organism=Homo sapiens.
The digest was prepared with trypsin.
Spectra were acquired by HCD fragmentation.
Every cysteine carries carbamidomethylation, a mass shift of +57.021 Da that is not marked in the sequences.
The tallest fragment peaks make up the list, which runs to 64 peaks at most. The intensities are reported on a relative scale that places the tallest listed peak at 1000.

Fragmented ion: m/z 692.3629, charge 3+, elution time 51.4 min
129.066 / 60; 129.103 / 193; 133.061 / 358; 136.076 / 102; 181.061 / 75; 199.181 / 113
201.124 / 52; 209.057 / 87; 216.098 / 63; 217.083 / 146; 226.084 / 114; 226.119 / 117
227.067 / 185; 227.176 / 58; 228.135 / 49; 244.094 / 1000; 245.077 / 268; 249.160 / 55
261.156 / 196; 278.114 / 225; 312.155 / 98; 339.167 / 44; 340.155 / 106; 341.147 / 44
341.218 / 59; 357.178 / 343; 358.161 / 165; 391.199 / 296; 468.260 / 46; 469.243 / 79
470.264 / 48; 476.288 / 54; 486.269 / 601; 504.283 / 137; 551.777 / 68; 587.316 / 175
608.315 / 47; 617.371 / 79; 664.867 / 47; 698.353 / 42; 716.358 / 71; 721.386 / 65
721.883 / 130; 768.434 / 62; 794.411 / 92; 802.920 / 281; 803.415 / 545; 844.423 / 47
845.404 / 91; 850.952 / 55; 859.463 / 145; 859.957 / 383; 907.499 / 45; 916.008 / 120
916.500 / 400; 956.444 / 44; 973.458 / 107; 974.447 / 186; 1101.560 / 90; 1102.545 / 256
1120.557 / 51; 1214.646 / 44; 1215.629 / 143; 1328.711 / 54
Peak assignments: 261.156 y2, 486.269 y4, 587.316 y5, 716.358 y6, 845.404 y7, 974.447 y8, 1102.545 y9, 551.777 y9^2, 1215.629 y10, 608.315 y10^2, 1328.711 y11, 664.867 y11^2, 721.883 y12^2, 803.415 y13^2, 859.957 y14^2, 916.500 y15^2, 244.094 b2, 357.178 b3, 470.264 b4, 129.103 y1-H2O, 468.260 y4-H2O, 469.243 y4-NH3, 698.353 y6-H2O, 956.444 y8-H2O, 794.411 y13-H2O^2, 850.952 y14-H2O^2, 907.499 y15-H2O^2, 226.084 b2-H2O, 227.067 b2-NH3, 339.167 b3-H2O, 340.155 b3-NH3, 216.098 a2, 199.181 internal LI-CO, 226.119 internal PQ, 227.176 internal LI, 228.135 internal NL, 278.114 internal YN, 341.218 internal NLL, 391.199 internal IYN, 504.283 internal LIYN, 136.076 Imm-Y
Ranking:
#1 DQLIYNLLKEEQ[Deamidated]TPQNK 99%
Precursor mass error: +4.2 ppm | Intensity explained: 73% | Cleavages seen: 13 of 16 | From protein: L-lactate dehydrogenase A chain (LDHA, P00338) | Position in protein: 6-22 | Protein's organism: Homo sapiens | Measured neutral mass: 2074.067 Da | Stretches of unproven order: D1-Q2, P14-Q15, N16-K17